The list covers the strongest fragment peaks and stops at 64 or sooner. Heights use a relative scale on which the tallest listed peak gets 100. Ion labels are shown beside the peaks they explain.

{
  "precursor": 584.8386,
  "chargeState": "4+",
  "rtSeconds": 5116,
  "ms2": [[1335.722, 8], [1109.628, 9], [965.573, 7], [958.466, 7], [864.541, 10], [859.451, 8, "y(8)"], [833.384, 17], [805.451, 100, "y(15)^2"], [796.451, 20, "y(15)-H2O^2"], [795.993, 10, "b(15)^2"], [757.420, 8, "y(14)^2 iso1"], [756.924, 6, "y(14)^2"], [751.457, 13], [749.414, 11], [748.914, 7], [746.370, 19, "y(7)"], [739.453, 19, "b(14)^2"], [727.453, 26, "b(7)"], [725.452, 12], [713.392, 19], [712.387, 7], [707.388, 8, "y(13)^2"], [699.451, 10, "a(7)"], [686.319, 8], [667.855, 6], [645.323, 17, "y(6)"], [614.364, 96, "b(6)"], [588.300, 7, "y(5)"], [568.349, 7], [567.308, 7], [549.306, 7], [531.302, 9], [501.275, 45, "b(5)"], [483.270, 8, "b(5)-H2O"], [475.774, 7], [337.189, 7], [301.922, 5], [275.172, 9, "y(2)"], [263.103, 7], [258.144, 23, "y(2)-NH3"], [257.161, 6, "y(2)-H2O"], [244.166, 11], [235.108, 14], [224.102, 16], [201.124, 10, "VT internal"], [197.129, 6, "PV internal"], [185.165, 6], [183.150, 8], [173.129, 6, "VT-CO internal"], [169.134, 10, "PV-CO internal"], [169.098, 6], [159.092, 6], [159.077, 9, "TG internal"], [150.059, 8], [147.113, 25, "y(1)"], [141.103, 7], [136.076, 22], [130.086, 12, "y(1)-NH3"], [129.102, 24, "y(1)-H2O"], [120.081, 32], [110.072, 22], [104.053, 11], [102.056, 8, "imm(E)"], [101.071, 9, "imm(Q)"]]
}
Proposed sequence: RGVTSILPVLREGVLTGSPEQK
Chance of being right: 99%
PTMs: none
Calculated monoisotopic mass: 2335.3223 Da
Precursor mass error: +1.3 ppm
Share of listed intensity explained: 61%
Cleavages seen: 11 of 21
Species: Mus musculus
Measured neutral mass: 2335.325 Da
Residues whose order the peaks leave open: R1-S5, L10-V14, S18-E20

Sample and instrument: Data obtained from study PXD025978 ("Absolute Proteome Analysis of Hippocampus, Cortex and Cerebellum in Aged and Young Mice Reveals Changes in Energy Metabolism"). The biological source of the sample is Mus musculus. Recorded for this sample: strain: C57BL/10J; extract: SDS lysate, MED FASP LysC and trypsin digest. For digestion, trypsin was used. Data were collected with HCD fragmentation on Q Exactive HF.